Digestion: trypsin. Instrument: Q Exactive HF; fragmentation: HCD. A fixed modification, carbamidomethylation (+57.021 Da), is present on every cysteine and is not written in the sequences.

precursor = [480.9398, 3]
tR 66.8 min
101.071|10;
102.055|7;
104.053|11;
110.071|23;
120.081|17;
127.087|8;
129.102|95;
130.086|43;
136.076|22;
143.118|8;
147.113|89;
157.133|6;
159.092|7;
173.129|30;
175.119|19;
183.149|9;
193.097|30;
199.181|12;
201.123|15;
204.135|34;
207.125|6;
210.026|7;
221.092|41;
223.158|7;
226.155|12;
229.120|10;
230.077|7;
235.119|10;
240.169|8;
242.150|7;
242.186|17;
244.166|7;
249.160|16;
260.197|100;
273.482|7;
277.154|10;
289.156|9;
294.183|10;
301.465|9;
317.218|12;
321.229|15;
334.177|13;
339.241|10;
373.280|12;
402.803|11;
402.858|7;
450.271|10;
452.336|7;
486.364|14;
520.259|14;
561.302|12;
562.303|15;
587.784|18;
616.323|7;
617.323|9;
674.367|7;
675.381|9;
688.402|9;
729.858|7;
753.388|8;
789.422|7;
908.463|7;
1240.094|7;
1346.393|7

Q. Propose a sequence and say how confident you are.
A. KPLQGDNSDLLLK
Assignment confidence: very strong, 99%
Next best: none found

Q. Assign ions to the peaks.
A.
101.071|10 imm. Q;
102.055|7 none;
104.053|11 none;
110.071|23 none;
120.081|17 none;
127.087|8 none;
129.102|95 y1-H2O;
130.086|43 y1-NH3;
136.076|22 none;
143.118|8 none;
147.113|89 y1;
157.133|6 none;
159.092|7 none;
173.129|30 none;
175.119|19 none;
183.149|9 none;
193.097|30 none;
199.181|12 none;
201.123|15 none;
204.135|34 none;
207.125|6 none;
210.026|7 none;
221.092|41 none;
223.158|7 none;
226.155|12 b2;
229.120|10 none;
230.077|7 none;
235.119|10 none;
240.169|8 none;
242.150|7 none;
242.186|17 y2-H2O;
244.166|7 none;
249.160|16 none;
260.197|100 y2;
273.482|7 none;
277.154|10 none;
289.156|9 none;
294.183|10 none;
301.465|9 none;
317.218|12 none;
321.229|15 b3-H2O;
334.177|13 none;
339.241|10 b3;
373.280|12 y3;
402.803|11 none;
402.858|7 none;
450.271|10 b4-NH3;
452.336|7 none;
486.364|14 y4;
520.259|14 none;
561.302|12 none;
562.303|15 none;
587.784|18 none;
616.323|7 none;
617.323|9 none;
674.367|7 none;
675.381|9 none;
688.402|9 none;
729.858|7 none;
753.388|8 b7;
789.422|7 none;
908.463|7 none;
1240.094|7 none;
1346.393|7 none

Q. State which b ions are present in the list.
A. b2, b3 and b7.